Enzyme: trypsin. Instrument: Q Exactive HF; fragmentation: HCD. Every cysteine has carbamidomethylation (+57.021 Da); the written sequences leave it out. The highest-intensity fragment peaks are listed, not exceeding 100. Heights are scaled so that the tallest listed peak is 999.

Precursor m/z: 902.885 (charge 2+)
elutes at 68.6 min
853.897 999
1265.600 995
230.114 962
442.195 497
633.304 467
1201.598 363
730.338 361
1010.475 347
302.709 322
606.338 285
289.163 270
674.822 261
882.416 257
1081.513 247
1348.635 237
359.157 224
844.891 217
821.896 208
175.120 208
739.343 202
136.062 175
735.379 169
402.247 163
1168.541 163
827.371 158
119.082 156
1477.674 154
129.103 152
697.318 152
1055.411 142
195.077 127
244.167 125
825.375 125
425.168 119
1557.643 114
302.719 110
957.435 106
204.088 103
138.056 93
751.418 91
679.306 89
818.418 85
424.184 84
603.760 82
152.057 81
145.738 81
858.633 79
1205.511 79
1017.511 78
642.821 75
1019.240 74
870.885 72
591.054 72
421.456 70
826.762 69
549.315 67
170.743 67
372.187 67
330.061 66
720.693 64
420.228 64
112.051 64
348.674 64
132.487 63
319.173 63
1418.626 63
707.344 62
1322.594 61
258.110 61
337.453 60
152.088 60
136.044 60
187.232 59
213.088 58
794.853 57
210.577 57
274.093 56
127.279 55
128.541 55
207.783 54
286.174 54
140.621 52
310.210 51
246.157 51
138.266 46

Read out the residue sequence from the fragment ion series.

For precursor m/z 902.885 and charge 2+: neutral mass 1803.755 Da.

y ions in order from the C-terminus, measured from water plus a proton (19.018):
y1 175.120: +156.102 = R
y2 289.163: +114.043 = N
y3 402.247: +113.084 = L/I
y4 549.315: +147.068 = F
y5 606.338: +57.023 = G
y6 735.379: +129.041 = E
y7 882.416: +147.037 = M(+15.99)
y8 1010.475: +128.059 = Q
y9 1081.513: +71.038 = A
y10 1168.541: +87.028 = S
y11 1265.600: +97.059 = P
Final y -> MH+: 539.16 = residues not identified by this step

From a start of one proton (1.007), the b ions read from the N-terminal end:
b2 230.114: +229.107 = a gap that could be Q + T
b3 359.157: +129.043 = E

Across the two ladders, b 359.157 to the complement of y 1265.600: 181.01 = T(+79.97)

Sequence with mass gaps: [gap 229.107]ET[Phospho]PSAQM[Oxidation]EGFLNR. Read L as L or I.

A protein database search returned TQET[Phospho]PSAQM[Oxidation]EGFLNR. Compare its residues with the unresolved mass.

TQ weighs 229.106, for the gap of 229.107.
Calculated mass 1803.750 Da; observed 1803.755 Da.

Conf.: 99%
Peak annotations:
853.897	p-H3PO4^2
1265.600	y_11
230.114	b_2
442.195	b_4-H3PO4
633.304	y_11^2
1201.598	y_11-CH4SO
1010.475	y_8
606.338	y_5
289.163	y_2
674.822	y_12-H3PO4^2
882.416	y_7
1081.513	y_9
1348.635	y_12-H3PO4
359.157	b_3
175.120	y_1
739.343	y_13-H3PO4^2
735.379	y_6
402.247	y_3
1168.541	y_10
1477.674	y_13-H3PO4
697.318	b_7-H3PO4
825.375	b_8-H3PO4
1557.643	y_13-H2O
818.418	y_7-CH4SO
1017.511	y_9-CH4SO
870.885	p-CH4SO^2
549.315	y_4
1418.626	b_13-H3PO4
258.110	internal QE
213.088	b_2-NH3